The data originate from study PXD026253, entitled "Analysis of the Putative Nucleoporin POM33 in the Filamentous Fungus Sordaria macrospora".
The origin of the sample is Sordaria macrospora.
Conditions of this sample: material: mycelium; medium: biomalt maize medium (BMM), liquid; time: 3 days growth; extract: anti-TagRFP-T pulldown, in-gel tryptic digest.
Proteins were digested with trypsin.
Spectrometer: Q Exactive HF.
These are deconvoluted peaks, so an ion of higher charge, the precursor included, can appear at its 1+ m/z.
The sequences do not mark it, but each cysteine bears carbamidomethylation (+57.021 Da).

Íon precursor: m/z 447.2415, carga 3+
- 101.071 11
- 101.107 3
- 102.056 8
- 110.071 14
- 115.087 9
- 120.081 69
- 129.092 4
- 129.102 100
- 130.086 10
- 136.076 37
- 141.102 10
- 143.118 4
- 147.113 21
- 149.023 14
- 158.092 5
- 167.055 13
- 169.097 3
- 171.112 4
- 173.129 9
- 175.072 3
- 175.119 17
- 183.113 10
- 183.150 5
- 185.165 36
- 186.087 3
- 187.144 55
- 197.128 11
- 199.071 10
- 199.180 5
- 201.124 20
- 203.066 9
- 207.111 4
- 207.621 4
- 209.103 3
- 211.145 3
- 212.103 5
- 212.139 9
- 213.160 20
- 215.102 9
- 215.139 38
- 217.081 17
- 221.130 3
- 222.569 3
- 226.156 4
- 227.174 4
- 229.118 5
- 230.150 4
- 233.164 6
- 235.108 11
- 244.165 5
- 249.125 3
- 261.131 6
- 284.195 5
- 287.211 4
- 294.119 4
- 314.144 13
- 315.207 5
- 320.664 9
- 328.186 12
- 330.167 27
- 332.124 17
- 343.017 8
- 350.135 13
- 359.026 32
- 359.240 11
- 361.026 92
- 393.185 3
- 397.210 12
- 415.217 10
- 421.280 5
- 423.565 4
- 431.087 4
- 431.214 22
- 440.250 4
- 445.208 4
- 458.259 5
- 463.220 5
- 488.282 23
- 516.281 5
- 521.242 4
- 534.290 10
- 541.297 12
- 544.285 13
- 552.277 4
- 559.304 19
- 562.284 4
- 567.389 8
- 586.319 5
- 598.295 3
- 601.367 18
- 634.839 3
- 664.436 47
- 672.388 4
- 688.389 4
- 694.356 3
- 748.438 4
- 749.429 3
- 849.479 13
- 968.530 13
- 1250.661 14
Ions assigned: 175.119 [y1 +R], 359.240 [y3 +AI], 488.282 [y4 +E], 601.367 [y5 +L], 748.438 [y6 +F], 849.479 [y7 +T], 586.319 [y10^2 +NAH], 634.839 [y11^2 +P], 423.565 [y11^3], 169.097 [b2 +AP], 158.092 [y1-NH3], 968.530 [y8-H2O], 1250.661 [y11-H2O], 141.102 [a2], 102.056 [imm E], 110.071 [imm H], 120.081 [imm F]
Assignment: APNAHTFLEAIR (prob. 0.99)
Modified residues: none | Explained intensity: 19% | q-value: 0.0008 | Taxon: Sordaria macrospora | Measured neutral mass: 1338.703 Da